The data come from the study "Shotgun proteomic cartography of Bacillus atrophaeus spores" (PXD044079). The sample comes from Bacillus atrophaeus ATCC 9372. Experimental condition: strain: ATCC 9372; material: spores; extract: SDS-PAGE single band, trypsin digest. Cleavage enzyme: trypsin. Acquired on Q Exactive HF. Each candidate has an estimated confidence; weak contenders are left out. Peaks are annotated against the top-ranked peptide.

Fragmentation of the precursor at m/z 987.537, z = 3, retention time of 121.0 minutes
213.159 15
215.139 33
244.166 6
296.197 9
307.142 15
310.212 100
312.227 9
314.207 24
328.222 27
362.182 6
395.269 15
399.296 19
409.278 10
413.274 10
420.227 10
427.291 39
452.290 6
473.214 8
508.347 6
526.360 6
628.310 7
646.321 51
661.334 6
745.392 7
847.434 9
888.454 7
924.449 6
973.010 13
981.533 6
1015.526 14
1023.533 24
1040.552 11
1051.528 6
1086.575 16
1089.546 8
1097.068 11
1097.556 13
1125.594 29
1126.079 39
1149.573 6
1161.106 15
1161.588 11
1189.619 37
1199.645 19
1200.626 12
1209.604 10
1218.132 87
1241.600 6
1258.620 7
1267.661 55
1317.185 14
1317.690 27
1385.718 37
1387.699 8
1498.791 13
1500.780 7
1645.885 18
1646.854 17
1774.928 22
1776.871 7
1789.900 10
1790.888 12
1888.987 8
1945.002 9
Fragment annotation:
307.142 y2 +C(+57.02)K
420.227 y3 +L
646.321 y5 +PE
745.392 y6 +V
1015.526 y8 +NR
1086.575 y9 +A
1199.645 y10 +L
1385.718 y12 +GE
1498.791 y13 +L
1645.885 y14 +F
1774.928 y15 +E
1945.002 y17 +GI
973.010 y17++
1023.533 y18++ +T
1097.068 y19++ +F
1125.594 y20++ +G
1161.106 y21++ +A
1189.619 y22++ +G
1218.132 y23++ +G
1267.661 y24++ +V
1317.185 y25++ +V
215.139 b2 +LT
328.222 b3 +I
427.291 b4 +V
526.360 b5 +V
628.310 y5-H2O
1209.604 y23-NH3++
310.212 b3-H2O
409.278 b4-H2O
508.347 b5-H2O
399.296 a4
981.533 p-H2O+++
213.159 IV internal
296.197 TIV-H2O internal
312.227 IVV internal
314.207 TIV internal
413.274 TIVV internal
1317.690 y25++ 13C
Peptide: LTIVVGGAGFTGIEFLGELANRVPELC(+57.02)K, probability 0.99
Modified residues: carbamidomethylation on C27; Molecular formula: C134H218N34O39S; Monoisotopic mass: 2959.5841 Da; Explained intensity: 77%; Protein: NAD-disulfide oxidoreductase (BATR1942_13880, A0ABM5M0M1); Organism: Bacillus atrophaeus; Order not fixed by the main ion series: L1-T2, G12-I13, G17-E18, N21-R22, P24-E25, C27-K28